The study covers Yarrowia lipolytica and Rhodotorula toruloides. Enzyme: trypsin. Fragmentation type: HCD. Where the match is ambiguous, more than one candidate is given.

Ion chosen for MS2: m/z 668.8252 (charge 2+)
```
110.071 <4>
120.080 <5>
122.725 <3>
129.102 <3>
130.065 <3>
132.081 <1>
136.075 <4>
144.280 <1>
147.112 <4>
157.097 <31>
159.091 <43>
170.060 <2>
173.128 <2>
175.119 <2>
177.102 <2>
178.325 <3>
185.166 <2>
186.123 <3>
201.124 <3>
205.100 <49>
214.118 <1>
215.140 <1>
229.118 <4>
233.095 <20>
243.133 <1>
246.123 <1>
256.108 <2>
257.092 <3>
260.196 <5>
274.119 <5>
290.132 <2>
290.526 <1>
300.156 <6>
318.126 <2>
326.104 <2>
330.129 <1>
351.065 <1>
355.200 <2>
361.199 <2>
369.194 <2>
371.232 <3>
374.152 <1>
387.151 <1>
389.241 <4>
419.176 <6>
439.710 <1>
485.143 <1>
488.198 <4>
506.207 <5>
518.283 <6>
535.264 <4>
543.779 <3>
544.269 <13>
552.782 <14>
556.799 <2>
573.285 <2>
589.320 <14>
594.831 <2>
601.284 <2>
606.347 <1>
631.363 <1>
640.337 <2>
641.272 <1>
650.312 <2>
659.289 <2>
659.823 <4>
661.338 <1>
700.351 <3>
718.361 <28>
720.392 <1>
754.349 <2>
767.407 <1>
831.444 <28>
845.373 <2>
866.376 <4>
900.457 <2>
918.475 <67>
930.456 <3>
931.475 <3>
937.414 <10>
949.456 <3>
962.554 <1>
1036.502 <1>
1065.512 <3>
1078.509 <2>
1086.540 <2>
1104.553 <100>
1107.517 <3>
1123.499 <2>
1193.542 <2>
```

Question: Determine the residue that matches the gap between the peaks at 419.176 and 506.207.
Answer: Here the gap is 87.031, a match for serine (S) with its residue mass of 87.032.

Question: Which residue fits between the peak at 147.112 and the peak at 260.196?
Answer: The difference is 113.084, which corresponds to leucine or isoleucine (L/I), residue mass 113.084.

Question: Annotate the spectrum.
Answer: 147.112 -> y1+ +K; 260.196 -> y2+ +L; 389.241 -> y3+ +E; 518.283 -> y4+ +E; 589.320 -> y5+ +A; 718.361 -> y6+ +E; 831.444 -> y7+ +I; 918.475 -> y8+ +S; 1104.553 -> y9+ +W; 552.782 -> y9++; 233.095 -> b2+ +TM; 419.176 -> b3+ +W; 506.207 -> b4+ +S; 129.102 -> y1-H2O+; 371.232 -> y3-H2O+; 700.351 -> y6-H2O+; 900.457 -> y8-H2O+; 1086.540 -> y9-H2O+; 543.779 -> y9-H2O++; 544.269 -> y9-NH3++; 488.198 -> b4-H2O+; 601.284 -> b5-H2O+; 205.100 -> a2+; 659.823 -> p-H2O++; 173.128 -> internal SI-CO; 201.124 -> internal SI; 215.140 -> internal IE-CO; 243.133 -> internal IE; 246.123 -> internal WS-CO; 256.108 -> internal WS-H2O; 274.119 -> internal WS; 290.132 -> internal MW-CO; 318.126 -> internal MW; 330.129 -> internal EAE; 159.091 -> Imm-W

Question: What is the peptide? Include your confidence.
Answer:
  TMWSIEAEELK (confidence 99%)

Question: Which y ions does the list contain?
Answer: y1, y2, y3, y4, y5, y6, y7, y8 and y9.

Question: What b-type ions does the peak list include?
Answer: b2, b3 and b4.